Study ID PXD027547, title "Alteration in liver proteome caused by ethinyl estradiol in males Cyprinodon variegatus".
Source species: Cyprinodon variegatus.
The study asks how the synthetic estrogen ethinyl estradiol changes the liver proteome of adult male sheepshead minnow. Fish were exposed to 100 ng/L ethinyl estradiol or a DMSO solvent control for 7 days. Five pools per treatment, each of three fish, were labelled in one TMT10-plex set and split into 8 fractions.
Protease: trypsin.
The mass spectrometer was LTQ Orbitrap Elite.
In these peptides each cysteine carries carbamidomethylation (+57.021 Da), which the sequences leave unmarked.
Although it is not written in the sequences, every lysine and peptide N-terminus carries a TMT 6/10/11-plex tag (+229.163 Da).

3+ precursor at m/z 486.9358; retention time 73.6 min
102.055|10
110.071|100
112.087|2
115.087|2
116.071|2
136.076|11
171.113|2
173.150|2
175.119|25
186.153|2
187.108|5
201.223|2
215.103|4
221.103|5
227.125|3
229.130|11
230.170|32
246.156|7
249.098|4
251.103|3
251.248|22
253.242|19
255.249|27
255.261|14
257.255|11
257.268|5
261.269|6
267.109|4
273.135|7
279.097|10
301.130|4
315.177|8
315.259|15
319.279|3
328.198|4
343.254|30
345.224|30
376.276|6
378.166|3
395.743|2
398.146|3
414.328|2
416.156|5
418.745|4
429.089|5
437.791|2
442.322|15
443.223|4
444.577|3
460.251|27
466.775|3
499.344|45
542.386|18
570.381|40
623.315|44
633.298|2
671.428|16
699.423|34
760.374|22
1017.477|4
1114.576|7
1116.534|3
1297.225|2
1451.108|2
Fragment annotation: 102.055 = immonium E, 110.071 = immonium H, 112.087 = immonium R-NH3, 136.076 = immonium Y, 171.113 = int VA, 175.119 = y1, 187.108 = int DV-CO, 215.103 = int DV, 229.130 = y2-NH3, 230.170 = intact tag, 246.156 = y2, 249.098 = int EH-H2O, 251.103 = int YD-CO, 267.109 = int EH, 273.135 = int HY-CO, 279.097 = int YD, 301.130 = int HY, 315.259 = a1, 328.198 = y3-NH3, 343.254 = b1, 345.224 = y3, 378.166 = int YDV, 414.328 = a2, 416.156 = int HYD, 418.745 = b6++, 442.322 = b2, 443.223 = y4-NH3, 460.251 = y4, 499.344 = b3, 542.386 = a4, 570.381 = b4, 623.315 = y5, 671.428 = a5, 699.423 = b5, 760.374 = y6, 1017.477 = y9, 1114.576 = b8, 1116.534 = y10
Best candidate: IVGAEHYDVAR
P(correct): 99%
Mods: only the fixed ones
Molecular formula: C62[13C]4H104N17[15N]O19
Monoisotopic mass: 1457.7830 Da
Precursor mass error: +1.8 ppm
Share of listed intensity explained: 79%
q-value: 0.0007
Protein match: ATP synthase subunit beta (A0A3Q2CPA7)
Protein positions: 402-412
Organism: Cyprinodon variegatus
Precursor neutral mass: 1457.786 Da
Termini: one end was not made by the enzyme
Order not fixed by the main ion series: none